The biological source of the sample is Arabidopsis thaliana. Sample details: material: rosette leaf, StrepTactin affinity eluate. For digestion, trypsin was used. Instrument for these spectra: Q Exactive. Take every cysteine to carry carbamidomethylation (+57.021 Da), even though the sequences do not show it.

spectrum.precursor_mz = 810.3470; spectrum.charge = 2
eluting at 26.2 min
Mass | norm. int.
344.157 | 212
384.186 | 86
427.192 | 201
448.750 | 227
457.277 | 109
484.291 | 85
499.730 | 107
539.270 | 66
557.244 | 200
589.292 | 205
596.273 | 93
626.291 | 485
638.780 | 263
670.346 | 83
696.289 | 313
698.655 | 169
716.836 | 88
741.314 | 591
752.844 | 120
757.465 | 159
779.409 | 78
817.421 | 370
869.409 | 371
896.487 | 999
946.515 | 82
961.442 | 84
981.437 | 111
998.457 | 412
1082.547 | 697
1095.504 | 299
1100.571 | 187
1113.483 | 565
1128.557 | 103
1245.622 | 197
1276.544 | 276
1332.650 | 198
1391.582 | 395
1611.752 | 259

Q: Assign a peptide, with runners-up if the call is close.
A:
1. DLDYDEKDSSYNR (confident, 99%)

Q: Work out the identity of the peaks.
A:
mz,ion
499.730,y8^2+
557.244,y9^2+
626.291,y5
638.780,y10^2+
696.289,y11^2+
741.314,y6
752.844,y12^2+
869.409,y7
981.437,y8-NH3
998.457,y8
1113.483,y9
1276.544,y10
1391.582,y11

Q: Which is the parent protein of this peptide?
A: Chaperone protein ClpC1, chloroplastic (CLPC1, Q9FI56), residues 775 to 787; the same sequence is also encoded elsewhere (other genes: 1).

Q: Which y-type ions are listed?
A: y5, y6, y7, y8, y9, y10, y11 and y12.